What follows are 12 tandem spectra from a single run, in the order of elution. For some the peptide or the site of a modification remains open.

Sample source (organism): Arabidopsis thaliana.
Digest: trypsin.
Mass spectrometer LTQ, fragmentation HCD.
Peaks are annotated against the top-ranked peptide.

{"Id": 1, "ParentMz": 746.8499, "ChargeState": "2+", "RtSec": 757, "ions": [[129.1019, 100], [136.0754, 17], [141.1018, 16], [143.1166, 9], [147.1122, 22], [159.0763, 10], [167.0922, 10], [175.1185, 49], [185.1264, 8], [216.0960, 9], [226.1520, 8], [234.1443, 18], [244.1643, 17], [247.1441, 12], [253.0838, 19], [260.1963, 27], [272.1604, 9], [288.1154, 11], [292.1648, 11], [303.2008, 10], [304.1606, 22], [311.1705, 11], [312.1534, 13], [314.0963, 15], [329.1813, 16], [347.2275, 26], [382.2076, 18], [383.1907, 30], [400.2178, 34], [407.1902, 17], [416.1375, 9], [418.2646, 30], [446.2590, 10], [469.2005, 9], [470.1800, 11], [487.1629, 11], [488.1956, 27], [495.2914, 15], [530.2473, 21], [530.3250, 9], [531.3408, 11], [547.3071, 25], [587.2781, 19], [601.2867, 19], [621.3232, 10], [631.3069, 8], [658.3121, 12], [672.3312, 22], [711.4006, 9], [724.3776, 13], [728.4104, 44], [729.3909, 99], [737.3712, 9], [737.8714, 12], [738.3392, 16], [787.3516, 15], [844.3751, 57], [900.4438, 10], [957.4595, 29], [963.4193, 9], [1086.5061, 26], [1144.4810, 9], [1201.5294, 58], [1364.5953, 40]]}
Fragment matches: 175.1185 y1, 304.1606 y2, 530.2473 y4, 601.2867 y5, 672.3312 y6, 844.3751 y7, 957.4595 y8, 1086.5061 y9, 1201.5294 y10, 1364.5953 y11, 292.1648 b2, 407.1902 b3, 631.3069 b5-18, 738.3392 p-17^2, 136.0754 immonium Y
Candidate: KYDEID(cam)AAPEER
ID confidence: 65%
Next best: KYDEIDAAPE(cam)ER [5%]
Positional isomers that this scan does not fully resolve.
Observed mass: 1491.685 Da

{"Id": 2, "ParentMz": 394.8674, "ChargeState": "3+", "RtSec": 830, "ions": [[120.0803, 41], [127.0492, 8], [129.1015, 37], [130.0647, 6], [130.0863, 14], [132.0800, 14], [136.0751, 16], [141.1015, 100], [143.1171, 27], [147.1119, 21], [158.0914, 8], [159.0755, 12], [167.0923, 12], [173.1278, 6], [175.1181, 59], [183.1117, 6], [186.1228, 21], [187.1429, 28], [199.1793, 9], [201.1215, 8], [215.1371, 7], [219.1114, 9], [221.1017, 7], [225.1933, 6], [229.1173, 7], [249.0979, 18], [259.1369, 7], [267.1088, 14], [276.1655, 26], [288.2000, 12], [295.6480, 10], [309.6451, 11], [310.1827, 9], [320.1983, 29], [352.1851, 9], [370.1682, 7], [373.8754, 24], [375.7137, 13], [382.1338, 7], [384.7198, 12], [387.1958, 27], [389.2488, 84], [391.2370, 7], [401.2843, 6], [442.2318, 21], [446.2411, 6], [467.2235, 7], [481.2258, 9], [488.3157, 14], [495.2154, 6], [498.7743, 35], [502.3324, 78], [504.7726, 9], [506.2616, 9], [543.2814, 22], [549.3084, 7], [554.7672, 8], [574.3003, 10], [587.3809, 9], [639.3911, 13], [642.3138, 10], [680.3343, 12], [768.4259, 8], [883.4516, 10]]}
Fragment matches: 175.1181 y1, 288.2000 y2, 401.2843 y3, 488.3157 y4, 587.3809 y5, 391.2370 y6^2, 506.2616 y8^2, 158.0914 y1-17, 554.7672 y9-17^2
Candidate: GNDDH(cam)VSLIR
ID confidence: 35%
Next best: nothing close
Observed mass: 1181.580 Da

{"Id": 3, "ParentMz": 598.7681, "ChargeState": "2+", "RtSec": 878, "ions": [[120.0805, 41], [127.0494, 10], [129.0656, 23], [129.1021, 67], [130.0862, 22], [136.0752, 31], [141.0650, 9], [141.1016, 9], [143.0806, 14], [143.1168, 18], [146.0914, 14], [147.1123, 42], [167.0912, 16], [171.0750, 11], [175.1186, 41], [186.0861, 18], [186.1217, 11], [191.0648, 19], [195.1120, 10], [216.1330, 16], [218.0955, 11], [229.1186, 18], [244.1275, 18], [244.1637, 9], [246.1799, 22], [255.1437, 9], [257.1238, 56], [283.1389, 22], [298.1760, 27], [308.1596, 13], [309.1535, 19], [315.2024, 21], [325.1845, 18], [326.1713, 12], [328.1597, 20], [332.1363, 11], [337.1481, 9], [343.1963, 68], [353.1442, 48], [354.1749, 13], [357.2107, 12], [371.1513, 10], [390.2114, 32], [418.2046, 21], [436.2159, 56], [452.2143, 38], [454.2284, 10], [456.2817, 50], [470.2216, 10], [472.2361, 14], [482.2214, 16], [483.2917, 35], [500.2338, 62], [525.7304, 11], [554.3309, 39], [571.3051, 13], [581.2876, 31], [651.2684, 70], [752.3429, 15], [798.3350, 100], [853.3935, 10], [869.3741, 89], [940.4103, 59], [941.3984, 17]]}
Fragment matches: 175.1186 y1, 651.2684 y5, 798.3350 y6, 869.3741 y7, 940.4103 y8, 129.0656 b2, 257.1238 b3, 328.1597 b4, 332.1363 y2-17, 418.2046 int(QAAF), 120.0805 immonium F
Candidate: AGQAAFGNMC(pam)R
ID confidence: 75%
Next best: nothing close
Observed mass: 1195.522 Da

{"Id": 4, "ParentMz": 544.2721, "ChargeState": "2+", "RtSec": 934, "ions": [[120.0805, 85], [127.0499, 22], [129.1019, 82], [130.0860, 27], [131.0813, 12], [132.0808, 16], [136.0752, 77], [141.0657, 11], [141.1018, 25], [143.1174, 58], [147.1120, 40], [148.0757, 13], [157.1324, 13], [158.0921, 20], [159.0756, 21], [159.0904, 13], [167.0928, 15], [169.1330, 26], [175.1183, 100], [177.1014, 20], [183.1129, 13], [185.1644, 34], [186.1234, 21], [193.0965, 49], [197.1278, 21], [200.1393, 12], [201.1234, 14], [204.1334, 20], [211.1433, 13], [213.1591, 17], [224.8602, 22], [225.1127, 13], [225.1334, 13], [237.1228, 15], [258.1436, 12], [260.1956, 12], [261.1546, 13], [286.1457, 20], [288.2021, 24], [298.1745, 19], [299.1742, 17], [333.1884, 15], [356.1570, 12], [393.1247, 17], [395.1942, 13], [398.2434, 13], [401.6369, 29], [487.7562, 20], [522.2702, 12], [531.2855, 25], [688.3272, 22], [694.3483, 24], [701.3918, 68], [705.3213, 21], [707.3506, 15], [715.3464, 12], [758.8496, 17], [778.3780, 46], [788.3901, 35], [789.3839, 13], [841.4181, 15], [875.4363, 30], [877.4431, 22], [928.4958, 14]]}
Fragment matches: 175.1183 y1, 788.3901 y7, 158.0921 y1-17, 159.0756 a2
Candidate: DAIAD(cam)GIEAR
ID confidence: 15%
Next best: DAIADGIE(cam)AR [10%]
Positional isomers that this scan does not fully resolve.
Observed mass: 1086.530 Da

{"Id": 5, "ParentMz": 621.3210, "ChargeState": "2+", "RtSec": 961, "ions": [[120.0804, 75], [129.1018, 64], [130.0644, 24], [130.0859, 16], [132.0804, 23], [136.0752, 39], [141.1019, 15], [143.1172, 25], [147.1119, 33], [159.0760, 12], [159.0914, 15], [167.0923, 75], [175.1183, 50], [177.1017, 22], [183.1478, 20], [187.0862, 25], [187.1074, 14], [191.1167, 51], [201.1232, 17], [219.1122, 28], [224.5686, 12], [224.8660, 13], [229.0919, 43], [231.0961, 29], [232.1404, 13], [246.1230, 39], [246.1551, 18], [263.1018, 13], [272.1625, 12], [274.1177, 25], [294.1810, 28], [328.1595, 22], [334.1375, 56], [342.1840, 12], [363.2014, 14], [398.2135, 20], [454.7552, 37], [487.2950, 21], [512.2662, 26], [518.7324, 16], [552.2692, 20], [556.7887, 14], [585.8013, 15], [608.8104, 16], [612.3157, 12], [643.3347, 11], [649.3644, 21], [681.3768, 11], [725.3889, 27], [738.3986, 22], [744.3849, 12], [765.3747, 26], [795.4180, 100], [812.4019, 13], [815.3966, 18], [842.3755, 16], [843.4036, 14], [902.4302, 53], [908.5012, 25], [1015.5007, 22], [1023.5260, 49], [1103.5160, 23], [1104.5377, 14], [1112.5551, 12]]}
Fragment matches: 175.1183 y1, 246.1551 y2, 487.2950 y4, 681.3768 y5, 738.3986 y6, 795.4180 y7, 398.2135 y7^2, 908.5012 y8, 454.7552 y8^2, 1023.5260 y9, 512.2662 y9^2, 585.8013 y10^2, 219.1122 b2, 334.1375 b3, 191.1167 a2, 612.3157 p-18^2, 120.0804 immonium F
Candidate: AFDLGGH(cam)QIAR
ID confidence: 90%
Next best: nothing close
Observed mass: 1240.627 Da | Stretches of unproven order: Q8-I9

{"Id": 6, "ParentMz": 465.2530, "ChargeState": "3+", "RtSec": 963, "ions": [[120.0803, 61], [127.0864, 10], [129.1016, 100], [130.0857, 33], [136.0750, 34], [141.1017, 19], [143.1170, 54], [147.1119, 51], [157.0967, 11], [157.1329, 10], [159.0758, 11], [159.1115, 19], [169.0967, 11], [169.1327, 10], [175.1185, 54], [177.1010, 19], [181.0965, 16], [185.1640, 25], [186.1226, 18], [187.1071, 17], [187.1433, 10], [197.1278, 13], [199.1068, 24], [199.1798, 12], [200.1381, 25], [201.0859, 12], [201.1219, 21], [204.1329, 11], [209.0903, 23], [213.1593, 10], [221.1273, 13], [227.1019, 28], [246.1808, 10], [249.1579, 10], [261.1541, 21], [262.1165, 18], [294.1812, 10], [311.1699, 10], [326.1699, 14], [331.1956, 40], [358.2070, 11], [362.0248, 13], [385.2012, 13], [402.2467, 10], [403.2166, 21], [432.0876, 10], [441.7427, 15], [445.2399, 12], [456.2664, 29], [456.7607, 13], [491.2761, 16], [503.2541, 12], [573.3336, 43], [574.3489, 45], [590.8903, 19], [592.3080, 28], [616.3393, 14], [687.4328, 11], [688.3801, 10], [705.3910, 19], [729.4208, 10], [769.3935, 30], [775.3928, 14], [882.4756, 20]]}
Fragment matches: 175.1185 y1, 769.3935 y6, 385.2012 y6^2, 882.4756 y7, 441.7427 y7^2, 491.2761 y8^2, 403.2166 y10^3, 187.1071 b2, 358.2070 y3-17, 169.0967 b2-18, 159.1115 a2
Candidate: VSPEVIAEH(cam)TVR
ID confidence: 25%
Next best: VSPEVIAE(cam)HTVR [10%]
Positional isomers that this scan does not fully resolve.
Observed mass: 1392.737 Da

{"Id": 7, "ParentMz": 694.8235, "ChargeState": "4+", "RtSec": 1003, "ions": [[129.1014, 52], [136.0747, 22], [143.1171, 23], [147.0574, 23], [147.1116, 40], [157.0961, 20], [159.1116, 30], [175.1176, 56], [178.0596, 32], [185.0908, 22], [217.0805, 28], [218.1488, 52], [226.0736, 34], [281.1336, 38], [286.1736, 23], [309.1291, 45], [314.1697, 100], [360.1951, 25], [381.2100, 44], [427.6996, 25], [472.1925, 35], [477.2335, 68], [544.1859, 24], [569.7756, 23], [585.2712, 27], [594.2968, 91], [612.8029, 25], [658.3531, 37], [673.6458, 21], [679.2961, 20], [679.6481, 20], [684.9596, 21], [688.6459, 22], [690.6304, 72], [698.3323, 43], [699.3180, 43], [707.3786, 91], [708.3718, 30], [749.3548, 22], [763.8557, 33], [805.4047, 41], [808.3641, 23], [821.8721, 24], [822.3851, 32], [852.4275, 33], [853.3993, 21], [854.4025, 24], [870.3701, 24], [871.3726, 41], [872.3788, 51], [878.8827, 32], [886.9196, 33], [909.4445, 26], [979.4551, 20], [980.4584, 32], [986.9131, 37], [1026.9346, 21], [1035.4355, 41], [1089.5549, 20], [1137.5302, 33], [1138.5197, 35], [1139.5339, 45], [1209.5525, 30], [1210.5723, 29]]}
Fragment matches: 175.1176 y1, 360.1951 y4, 658.3531 y7, 852.4275 y8, 909.4445 y9, 612.8029 y12^2, 698.3323 y14^2, 763.8557 y15^2, 878.8827 y17^2, 986.9131 y19^2, 1035.4355 y20^2, 690.6304 y20^3, 594.2968 b7, 707.3786 b8, 870.3701 y17-17^2, 1026.9346 y20-17^2, 544.1859 int(PSEDD)
Candidate: AHGTAVGLPSEDDMGNSEVGH(cam)NALGAGR
ID confidence: 35%
Next best: AHGTAVGLPSEDDMGNSE(cam)VGHNALGAGR [5%]
Positional isomers that this scan does not fully resolve.
Observed mass: 2775.265 Da

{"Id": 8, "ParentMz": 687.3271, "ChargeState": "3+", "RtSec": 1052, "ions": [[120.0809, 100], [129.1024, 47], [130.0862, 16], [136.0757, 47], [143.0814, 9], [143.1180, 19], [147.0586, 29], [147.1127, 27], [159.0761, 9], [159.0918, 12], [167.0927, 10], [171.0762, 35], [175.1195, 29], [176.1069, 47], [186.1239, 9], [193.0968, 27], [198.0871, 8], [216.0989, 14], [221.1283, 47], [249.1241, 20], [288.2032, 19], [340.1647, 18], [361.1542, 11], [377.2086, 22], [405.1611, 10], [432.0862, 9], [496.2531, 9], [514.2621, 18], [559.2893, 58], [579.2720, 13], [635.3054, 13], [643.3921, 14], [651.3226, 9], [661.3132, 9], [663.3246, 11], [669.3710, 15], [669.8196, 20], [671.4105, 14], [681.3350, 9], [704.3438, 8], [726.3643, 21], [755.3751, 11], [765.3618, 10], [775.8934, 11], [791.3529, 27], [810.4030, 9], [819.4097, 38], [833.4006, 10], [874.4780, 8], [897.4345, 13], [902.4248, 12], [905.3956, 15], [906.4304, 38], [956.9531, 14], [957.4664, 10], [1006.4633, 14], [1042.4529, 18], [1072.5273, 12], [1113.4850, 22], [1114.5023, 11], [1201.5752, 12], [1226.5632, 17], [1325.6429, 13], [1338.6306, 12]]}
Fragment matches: 175.1195 y1, 377.2086 y3, 579.2720 y5, 791.3529 y7, 905.3956 y8, 1042.4529 y9, 1113.4850 y10, 1226.5632 y11, 1325.6429 y12, 663.3246 y12^2, 755.3751 y14^2, 159.0761 b2, 216.0989 b3, 635.3054 b12^2, 198.0871 b3-18, 681.3350 p-18^3, 405.1611 int(SDTT), 136.0757 immonium Y
Candidate: ASGD(cam)YAIVIAHNPDSDTTR
ID confidence: 55%
Next best: (cam)-ASGDYAIVIAHNPDSDTTR [10%]
Positional isomers that this scan does not fully resolve.
Observed mass: 2058.959 Da

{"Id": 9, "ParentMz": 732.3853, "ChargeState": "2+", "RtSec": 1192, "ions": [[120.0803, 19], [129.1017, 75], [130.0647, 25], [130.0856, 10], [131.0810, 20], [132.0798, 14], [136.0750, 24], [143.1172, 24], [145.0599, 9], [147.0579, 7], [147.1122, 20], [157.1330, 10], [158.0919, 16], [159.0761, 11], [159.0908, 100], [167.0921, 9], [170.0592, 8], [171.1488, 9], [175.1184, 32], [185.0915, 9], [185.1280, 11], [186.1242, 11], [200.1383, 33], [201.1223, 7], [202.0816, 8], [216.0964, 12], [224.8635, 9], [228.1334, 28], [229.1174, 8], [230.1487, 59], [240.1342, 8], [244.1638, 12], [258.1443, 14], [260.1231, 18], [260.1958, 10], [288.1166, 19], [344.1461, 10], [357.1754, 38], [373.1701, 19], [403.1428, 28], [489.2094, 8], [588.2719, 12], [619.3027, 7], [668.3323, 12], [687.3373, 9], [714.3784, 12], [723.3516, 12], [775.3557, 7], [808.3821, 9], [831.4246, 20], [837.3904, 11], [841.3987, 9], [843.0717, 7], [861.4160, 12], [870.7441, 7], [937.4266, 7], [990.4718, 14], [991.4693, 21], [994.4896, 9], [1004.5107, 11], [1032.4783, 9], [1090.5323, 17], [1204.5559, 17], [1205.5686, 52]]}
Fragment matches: 147.1122 y1, 244.1638 y2, 831.4246 y7, 994.4896 y8, 228.1334 b2, 357.1754 b3, 130.0856 y1-17, 129.1017 a1, 200.1383 a2, 489.2094 int(PNYN), 588.2719 int(PNYNV), 136.0750 immonium Y
Candidate: (cam)-VAELYPNYNVPK
ID confidence: 35%
Next best: nothing close
Observed mass: 1462.756 Da

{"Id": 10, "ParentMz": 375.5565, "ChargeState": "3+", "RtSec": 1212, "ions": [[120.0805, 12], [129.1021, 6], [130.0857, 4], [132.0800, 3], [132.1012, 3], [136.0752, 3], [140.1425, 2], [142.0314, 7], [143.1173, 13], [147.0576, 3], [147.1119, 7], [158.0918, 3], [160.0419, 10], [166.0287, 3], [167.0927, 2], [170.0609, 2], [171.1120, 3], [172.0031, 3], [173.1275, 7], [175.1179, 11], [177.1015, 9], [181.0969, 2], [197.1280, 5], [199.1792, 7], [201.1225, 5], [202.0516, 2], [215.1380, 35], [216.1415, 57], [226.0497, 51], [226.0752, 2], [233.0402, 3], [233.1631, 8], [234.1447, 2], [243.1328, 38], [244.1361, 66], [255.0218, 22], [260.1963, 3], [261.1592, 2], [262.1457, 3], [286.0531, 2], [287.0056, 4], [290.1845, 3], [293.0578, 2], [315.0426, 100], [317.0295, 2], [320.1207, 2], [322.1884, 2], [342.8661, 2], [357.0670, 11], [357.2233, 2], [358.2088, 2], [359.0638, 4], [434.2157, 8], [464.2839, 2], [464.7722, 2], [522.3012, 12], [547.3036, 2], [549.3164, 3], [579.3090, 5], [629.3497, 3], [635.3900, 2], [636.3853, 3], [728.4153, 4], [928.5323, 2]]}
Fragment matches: 175.1179 y1, 322.1884 y2, 629.3497 y4, 728.4153 y5, 928.5323 y7, 464.7722 y7^2, 197.1280 b2, 158.0918 y1-17, 120.0805 immonium F
Candidate: VPTVVLH(cam)FR
ID confidence: 35%
Next best: nothing close
Observed mass: 1123.648 Da

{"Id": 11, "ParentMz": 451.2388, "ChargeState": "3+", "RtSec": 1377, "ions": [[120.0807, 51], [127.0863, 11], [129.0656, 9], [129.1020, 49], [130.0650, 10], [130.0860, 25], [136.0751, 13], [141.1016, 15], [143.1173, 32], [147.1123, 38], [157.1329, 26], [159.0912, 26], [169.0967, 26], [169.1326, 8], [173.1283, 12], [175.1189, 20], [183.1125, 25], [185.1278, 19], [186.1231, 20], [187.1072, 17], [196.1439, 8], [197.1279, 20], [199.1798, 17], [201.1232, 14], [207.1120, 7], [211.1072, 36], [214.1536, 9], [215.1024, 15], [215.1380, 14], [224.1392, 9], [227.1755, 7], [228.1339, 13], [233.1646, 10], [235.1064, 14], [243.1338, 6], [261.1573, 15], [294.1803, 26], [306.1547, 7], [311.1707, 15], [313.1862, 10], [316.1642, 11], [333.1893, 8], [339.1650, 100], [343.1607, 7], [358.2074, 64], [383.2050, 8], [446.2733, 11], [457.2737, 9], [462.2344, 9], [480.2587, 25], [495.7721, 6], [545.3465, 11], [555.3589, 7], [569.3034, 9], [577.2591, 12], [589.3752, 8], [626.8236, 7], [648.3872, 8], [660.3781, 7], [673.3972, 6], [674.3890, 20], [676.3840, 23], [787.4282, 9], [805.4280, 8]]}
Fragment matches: 147.1123 y1, 294.1803 y2, 480.2587 y3, 676.3840 y5, 495.7721 y7^2, 569.3034 y8^2, 626.8236 y9^2, 215.1024 b2, 129.1020 y1-18, 130.0860 y1-17, 187.1072 a2, 383.2050 int(PVW), 462.2344 int(FKE(cam)), 577.2591 int(DFKE(cam)), 120.0807 immonium F, 159.0912 immonium W
Candidate: VDFKE(cam)PVWFK
ID confidence: 40%
Next best: VDFK(cam)EPVWFK [35%]
Positional isomers that this scan does not fully resolve.
Observed mass: 1350.695 Da

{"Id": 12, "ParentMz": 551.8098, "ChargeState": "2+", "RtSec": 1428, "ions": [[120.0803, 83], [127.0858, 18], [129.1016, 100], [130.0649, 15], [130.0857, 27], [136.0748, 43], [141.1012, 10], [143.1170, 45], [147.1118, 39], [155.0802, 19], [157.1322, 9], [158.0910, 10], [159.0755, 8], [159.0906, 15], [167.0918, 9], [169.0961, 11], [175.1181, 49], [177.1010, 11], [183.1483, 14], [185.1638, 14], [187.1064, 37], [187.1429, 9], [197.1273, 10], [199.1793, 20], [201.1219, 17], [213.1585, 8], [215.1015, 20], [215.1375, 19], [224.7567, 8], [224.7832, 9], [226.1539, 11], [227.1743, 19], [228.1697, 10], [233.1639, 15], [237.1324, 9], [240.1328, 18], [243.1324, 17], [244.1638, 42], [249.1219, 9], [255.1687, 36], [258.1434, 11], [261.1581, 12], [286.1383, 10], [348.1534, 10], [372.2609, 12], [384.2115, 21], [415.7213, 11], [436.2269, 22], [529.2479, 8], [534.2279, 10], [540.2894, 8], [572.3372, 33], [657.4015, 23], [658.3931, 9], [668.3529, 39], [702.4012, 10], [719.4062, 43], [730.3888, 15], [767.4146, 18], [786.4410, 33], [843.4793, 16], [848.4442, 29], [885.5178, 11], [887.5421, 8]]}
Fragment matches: 147.1118 y1, 244.1638 y2, 372.2609 y3, 572.3372 y5, 719.4062 y6, 848.4442 y7, 255.1687 b2, 384.2115 b3, 129.1016 y1-18, 130.0857 y1-17, 226.1539 y2-18, 415.7213 y7-18^2, 227.1743 a2, 348.1534 int(EFA), 120.0803 immonium F
Candidate: (fo)-IIEFAEKPK
ID confidence: 85%
Next best: nothing close
Observed mass: 1101.605 Da | Stretches of unproven order: I1-I2, A5-E6